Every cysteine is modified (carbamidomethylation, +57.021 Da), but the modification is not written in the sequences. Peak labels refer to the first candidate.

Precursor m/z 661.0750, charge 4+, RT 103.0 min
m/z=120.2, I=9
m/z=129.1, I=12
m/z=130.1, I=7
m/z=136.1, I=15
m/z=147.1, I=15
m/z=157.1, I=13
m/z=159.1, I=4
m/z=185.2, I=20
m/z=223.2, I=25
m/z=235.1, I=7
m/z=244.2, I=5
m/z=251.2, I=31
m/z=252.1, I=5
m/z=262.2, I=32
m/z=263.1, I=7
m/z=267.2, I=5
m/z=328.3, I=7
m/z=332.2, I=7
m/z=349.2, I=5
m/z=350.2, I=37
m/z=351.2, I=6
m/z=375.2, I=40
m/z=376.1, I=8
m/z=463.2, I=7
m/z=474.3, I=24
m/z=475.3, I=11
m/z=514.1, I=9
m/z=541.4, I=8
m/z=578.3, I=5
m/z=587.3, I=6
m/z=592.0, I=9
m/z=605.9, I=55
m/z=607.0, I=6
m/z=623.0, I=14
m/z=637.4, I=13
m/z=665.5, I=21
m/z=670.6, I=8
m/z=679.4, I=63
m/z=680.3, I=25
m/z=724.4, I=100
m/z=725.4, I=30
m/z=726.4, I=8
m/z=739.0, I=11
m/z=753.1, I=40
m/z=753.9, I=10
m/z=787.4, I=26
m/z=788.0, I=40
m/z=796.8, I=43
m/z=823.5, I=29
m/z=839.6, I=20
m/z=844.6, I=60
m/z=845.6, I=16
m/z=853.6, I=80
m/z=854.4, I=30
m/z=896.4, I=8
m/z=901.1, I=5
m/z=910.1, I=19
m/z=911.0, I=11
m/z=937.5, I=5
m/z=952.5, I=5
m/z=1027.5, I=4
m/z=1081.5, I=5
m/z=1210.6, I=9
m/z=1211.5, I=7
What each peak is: 147.1 (y_1), 262.2 (y_2), 375.2 (y_3), 474.3 (y_4), 637.4 (y_5), 724.4 (y_6), 823.5 (y_7), 185.2 (b_2), 952.5 (b_8), 1081.5 (b_9), 541.4 (b_9++), 1210.6 (b_10), 605.9 (b_10++), 679.4 (b_11++), 753.1 (b_12++), 796.8 (b_13++), 853.6 (b_14++), 910.1 (b_15++), 129.1 (y_1-H2O), 244.2 (y_2-H2O), 844.6 (b_14-H2O++), 901.1 (b_15-H2O++), 787.4 (b_13-H2O++ or a_7), 120.2 (imm F), 136.1 (imm Y), 376.1 (y_3 isotope), 725.4 (y_6 isotope), 1211.5 (b_10 isotope)
Candidate peptides:
1. IATDEERHEEFFSNLVSYVLDK	0.99
Mods: none
Calculated monoisotopic mass: 2640.2708 Da
Precursor error: +0.1 ppm
Share of listed intensity explained: 63%
Protein match: Acyl-acyl-carrier protein desaturase DesA2 (desA2, I7GF12)
Residues: 185-206
Protein's organism: Mycolicibacterium smegmatis
Precursor neutral mass: 2640.271 Da

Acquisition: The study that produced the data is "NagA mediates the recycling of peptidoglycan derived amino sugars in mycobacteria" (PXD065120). Organism(s): Mycolicibacterium smegmatis. Sample details: material: whole cells; medium: Middlebrook 7H9; time: mid-exponential phase (OD600 0.8); genotype: wild type. Proteins were subjected to digestion with trypsin. Acquisition was done on Orbitrap Fusion. MS2 resolution: low (0.5 m/z tolerance).